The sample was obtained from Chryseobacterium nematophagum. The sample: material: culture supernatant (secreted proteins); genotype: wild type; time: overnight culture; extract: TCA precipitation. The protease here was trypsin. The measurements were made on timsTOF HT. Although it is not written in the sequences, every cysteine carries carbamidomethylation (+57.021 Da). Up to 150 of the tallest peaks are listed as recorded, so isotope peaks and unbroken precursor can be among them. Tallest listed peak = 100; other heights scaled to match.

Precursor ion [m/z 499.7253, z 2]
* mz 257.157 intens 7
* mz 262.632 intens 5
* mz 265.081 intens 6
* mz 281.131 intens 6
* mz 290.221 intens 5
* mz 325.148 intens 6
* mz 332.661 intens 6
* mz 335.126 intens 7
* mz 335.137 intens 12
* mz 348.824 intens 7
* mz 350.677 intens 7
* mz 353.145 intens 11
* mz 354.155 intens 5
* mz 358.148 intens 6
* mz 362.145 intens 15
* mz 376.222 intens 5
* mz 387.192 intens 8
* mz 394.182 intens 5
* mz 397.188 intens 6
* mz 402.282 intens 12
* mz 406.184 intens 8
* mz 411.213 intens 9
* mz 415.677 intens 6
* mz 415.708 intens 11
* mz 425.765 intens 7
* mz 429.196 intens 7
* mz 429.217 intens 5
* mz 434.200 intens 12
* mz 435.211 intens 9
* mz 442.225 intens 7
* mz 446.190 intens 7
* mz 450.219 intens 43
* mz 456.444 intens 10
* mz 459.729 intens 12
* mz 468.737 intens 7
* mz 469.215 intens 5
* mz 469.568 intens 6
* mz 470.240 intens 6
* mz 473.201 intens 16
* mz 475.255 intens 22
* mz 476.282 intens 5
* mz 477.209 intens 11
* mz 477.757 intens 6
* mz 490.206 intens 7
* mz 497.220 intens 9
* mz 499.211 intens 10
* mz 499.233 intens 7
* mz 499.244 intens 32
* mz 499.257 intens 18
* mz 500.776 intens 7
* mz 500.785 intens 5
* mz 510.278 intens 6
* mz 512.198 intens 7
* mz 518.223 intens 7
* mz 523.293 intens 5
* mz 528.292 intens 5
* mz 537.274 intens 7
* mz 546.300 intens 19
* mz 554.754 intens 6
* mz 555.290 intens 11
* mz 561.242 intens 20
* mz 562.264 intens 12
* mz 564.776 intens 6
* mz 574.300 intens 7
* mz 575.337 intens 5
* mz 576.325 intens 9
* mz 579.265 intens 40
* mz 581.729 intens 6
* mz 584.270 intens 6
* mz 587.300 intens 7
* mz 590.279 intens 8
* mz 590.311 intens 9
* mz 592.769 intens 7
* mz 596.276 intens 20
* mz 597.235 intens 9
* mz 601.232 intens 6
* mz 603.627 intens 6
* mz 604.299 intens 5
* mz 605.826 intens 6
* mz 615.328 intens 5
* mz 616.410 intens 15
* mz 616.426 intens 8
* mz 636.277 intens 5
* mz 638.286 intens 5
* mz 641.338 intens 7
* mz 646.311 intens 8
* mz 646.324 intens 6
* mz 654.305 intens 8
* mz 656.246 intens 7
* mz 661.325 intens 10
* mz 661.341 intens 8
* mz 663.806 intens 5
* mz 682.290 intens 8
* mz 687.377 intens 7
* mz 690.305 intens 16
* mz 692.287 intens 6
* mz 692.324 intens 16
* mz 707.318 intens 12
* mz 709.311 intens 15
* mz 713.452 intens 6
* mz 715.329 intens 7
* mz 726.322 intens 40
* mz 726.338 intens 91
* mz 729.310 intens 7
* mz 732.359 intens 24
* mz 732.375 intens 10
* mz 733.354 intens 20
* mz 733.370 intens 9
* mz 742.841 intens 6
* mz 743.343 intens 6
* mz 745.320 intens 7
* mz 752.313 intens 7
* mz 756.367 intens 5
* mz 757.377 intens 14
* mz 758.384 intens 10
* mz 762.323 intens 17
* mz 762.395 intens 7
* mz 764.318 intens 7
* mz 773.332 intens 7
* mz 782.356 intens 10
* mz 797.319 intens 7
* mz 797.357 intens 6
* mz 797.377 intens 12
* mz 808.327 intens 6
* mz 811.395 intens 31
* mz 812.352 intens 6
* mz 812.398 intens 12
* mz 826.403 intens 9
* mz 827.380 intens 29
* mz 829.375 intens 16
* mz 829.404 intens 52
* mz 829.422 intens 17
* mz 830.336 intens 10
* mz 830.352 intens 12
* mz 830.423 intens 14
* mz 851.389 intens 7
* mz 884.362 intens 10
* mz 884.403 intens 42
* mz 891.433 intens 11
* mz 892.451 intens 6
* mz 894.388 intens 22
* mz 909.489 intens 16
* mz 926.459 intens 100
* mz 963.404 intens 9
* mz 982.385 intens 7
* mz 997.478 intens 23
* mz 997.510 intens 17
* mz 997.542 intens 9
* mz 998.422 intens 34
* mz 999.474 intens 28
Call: NGTFESSEK
Estimated probability: 99%
PTMs: none | Intensity explained: 15% | Cleavages seen: 5 of 8 | Residues the ladder does not order: S6-K9
Assigned peaks: 726.338 -> y6, 450.219 -> y4, 884.403 -> y8, 579.265 -> y5, 827.380 -> y7, 709.311 -> y6-NH3, 281.131 -> y5-H2O++